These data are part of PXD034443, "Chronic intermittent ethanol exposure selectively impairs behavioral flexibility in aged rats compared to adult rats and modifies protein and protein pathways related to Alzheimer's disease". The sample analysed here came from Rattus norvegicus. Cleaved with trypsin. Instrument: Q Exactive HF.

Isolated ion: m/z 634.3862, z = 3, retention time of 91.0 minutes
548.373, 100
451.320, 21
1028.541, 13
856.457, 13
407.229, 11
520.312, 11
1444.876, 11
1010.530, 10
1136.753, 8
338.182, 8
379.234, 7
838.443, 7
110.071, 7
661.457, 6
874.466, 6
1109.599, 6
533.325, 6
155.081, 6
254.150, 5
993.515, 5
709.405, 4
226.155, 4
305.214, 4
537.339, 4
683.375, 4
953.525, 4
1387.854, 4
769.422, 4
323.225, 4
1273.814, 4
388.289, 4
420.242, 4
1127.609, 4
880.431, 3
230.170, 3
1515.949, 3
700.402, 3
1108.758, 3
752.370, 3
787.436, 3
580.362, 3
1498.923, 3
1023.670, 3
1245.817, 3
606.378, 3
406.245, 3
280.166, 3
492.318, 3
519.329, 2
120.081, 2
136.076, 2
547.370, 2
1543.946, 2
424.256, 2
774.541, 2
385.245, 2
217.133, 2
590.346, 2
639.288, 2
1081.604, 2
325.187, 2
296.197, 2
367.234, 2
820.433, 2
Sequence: QPVVIYSSPGVLLPK[+304.2071] (99%)
Formula: C84[13C]7H150N18[15N]2O23
Monoisotopic mass: 1900.1358 Da
Precursor mass error: +0.5 ppm
Cleavages seen: 11 of 14
Protein's organism: Rattus norvegicus
Neutral mass: 1900.137 Da
Residues whose order the peaks leave open: Q1-V3, P9-G10
Matched peaks: 136.076 (Y immonium) | 155.081 (int. PG) | 254.150 (int. PGV) | 296.197 (int. PVV) | 305.214 (whole tag) | 325.187 (b3) | 367.234 (int. PGVL) | 406.245 (b4-H2O) | 407.229 (b4-NH3) | 424.256 (b4) | 451.320 (y1) | 519.329 (b5-H2O) | 520.312 (b5-NH3) | 537.339 (b5) | 548.373 (y2) | 661.457 (y3) | 683.375 (b6-NH3) | 700.402 (b6) | 769.422 (b7-H2O) | 774.541 (y4) | 787.436 (b7) | 856.457 (b8-H2O) | 874.466 (b8) | 1010.530 (b10-H2O) | 1028.541 (b10) | 1109.599 (b11-H2O) | 1127.609 (b11)